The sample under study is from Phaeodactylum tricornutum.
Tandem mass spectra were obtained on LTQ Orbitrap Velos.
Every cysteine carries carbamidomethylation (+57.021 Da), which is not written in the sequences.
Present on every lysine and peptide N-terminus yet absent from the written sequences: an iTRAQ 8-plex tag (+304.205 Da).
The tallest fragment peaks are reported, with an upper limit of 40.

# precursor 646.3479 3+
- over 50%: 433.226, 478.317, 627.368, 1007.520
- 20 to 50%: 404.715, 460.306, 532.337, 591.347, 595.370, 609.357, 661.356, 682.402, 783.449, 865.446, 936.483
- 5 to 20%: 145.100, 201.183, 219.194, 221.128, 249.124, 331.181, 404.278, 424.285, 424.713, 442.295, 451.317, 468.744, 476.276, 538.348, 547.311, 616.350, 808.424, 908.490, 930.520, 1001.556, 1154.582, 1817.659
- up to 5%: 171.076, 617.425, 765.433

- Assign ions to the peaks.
  221.128 = int FT-CO, 249.124 = int FT, 451.317 = y1, 476.276 = b2, 538.348 = y2, 547.311 = b3, 595.370 = y3, 661.356 = b4, 682.402 = y4, 765.433 = y5-H2O, 783.449 = y5, 808.424 = b5, 865.446 = b6, 908.490 = a7, 930.520 = y6, 936.483 = b7, 1001.556 = y7, 1007.520 = b8, 1154.582 = b9

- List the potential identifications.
  * GNANFGAAFTSGSK (99%)

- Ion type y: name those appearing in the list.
  y1, y2, y3, y4, y5, y6 and y7.

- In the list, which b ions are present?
  b2, b3, b4, b5, b6, b7, b8 and b9.